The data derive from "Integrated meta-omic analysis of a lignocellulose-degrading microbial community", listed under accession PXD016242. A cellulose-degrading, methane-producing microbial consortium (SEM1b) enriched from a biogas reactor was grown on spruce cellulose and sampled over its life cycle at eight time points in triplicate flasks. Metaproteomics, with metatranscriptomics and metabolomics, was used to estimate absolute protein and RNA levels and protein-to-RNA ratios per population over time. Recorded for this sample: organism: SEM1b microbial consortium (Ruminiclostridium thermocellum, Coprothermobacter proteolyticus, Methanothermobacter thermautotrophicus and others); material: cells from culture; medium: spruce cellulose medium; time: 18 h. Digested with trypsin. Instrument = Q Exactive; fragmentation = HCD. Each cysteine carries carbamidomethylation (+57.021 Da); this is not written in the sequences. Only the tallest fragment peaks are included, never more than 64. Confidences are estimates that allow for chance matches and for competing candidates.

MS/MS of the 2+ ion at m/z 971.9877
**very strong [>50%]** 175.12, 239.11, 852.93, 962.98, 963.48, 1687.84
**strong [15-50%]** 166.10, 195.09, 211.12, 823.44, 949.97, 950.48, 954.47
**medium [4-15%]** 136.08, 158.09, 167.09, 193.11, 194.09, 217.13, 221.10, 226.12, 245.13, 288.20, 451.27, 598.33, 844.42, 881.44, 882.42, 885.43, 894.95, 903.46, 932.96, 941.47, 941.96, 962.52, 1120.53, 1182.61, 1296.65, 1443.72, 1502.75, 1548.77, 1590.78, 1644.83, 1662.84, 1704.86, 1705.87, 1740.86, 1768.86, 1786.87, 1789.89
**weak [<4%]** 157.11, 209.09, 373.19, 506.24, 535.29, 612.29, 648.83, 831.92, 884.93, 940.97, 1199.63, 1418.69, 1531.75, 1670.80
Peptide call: HTPFFNGYRPQFYIR
Conf.: very strong
Close rivals: none found
Precursor mass error: -1.5 ppm | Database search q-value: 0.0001 | Neutral mass: 1941.961 Da | Order not fixed by the main ion series: P3-N6, G7-R9, P10-Q11
Identified fragments:
- y1, 175.12
- y2, 288.20
- y3, 451.27
- y4, 598.33
- y6, 823.44
- y9, 1199.63
- y13, 1704.86
- y13 2+, 852.93
- y14 2+, 903.46
- b2, 239.11
- b9, 1120.53
- b14, 1768.86
- b14 2+, 884.93
- y1-H2O, 157.11
- y1-NH3, 158.09
- y7-NH3, 962.52
- y9-NH3, 1182.61
- y10-NH3, 1296.65
- y10-NH3 2+, 648.83
- y11-NH3, 1443.72
- y12-NH3, 1590.78
- y13-NH3, 1687.84
- y13-NH3 2+, 844.42
- y14-NH3 2+, 894.95
- b2-H2O, 221.10
- b5-H2O, 612.29
- a2, 211.12
- a14, 1740.86
- precursor-H2O 2+, 962.98
- precursor-NH3 2+, 963.48
- int(PF-CO), 217.13
- int(PQ), 226.12
- int(PF), 245.13
- int(PQF), 373.19
- int(PFFN), 506.24
- Y immonium, 136.08
- b14 2+ iso1, 885.43
- y13 iso1, 1705.87